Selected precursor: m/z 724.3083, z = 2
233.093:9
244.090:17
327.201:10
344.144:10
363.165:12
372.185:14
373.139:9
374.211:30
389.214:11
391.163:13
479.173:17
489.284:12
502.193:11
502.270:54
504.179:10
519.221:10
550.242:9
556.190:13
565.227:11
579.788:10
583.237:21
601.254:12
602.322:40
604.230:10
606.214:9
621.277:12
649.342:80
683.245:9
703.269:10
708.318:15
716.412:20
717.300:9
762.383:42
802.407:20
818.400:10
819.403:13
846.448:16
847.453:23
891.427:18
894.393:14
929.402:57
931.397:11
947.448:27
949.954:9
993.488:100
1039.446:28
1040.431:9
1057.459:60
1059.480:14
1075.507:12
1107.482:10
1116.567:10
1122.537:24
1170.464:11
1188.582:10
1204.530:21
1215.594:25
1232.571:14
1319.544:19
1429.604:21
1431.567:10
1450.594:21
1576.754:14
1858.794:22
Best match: TMTGYWSTQGC[+57.0215]R, 90%
Mods: carbamidomethylation on C11
Monoisotopic mass: 1446.6020 Da
Matched intensity: 13%
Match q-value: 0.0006
Species: Homo sapiens
Residues the ladder does not order: T1-M2, T3-G4, T8-R12
Fragment matches:
233.093: b2+
391.163: b4+
621.277: y5+
708.318: y6+
894.393: y7+
1039.446: y8-H2O+
1040.431: y8-NH3+
1057.459: y8+

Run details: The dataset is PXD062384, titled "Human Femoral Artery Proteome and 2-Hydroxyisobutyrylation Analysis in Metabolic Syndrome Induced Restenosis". This one is from Homo sapiens. Protease used: trypsin. Run on timsTOF Pro. Fragment peaks have been charge-reduced to 1+ wherever their charge could be determined.